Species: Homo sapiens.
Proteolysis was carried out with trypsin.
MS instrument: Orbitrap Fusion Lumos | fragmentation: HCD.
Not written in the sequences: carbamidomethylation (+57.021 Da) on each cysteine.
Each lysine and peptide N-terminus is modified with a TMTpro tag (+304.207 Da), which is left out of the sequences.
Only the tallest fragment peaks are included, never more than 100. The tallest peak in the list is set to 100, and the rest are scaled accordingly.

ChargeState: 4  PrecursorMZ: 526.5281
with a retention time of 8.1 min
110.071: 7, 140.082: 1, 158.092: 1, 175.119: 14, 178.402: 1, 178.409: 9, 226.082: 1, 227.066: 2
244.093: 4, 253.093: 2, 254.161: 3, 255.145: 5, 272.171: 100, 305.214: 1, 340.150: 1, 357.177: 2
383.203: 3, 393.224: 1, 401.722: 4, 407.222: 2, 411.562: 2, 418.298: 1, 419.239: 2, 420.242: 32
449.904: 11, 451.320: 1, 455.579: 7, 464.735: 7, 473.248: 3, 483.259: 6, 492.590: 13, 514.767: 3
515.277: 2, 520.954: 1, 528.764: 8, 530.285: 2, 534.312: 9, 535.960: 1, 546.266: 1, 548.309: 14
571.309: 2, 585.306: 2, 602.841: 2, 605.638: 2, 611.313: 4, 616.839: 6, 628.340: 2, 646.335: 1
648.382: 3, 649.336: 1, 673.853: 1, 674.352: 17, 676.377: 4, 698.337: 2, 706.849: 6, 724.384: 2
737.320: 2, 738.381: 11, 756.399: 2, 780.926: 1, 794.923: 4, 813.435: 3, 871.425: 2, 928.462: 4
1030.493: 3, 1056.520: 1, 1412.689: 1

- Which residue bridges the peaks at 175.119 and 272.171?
  The two peaks differ by 97.052; this matches proline (P), residue mass 97.053.

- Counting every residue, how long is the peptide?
  Its length is 15 residues.

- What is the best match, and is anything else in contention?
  {"DPERPPVHDQLQDPR": "secure"}

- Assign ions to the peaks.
  imm. H = 110.07 | y1-NH3 = 158.09 | y1 = 175.12 | internal DQ = 244.09 | internal HD = 253.09 | y2-H2O = 254.16 | y2-NH3 = 255.15 | y2 = 272.17 | tag ion = 305.21 | internal DQL = 357.18 | internal PER = 383.20 | b4²⁺ = 401.72 | b8³⁺ = 411.56 | b1 = 420.24 | b9³⁺ = 449.90 | b10³⁺ = 492.59 | b11³⁺ = 530.29 | internal PPVHD = 546.27 | b7²⁺ = 548.31 | b13³⁺ = 611.31 | b8²⁺ = 616.84 | y5 = 628.34 | b3 = 646.34 | b9²⁺ = 674.35 | internal PERPPV = 676.38 | b10²⁺ = 738.38 | y6 = 756.40 | b11²⁺ = 794.92 | y7 = 871.43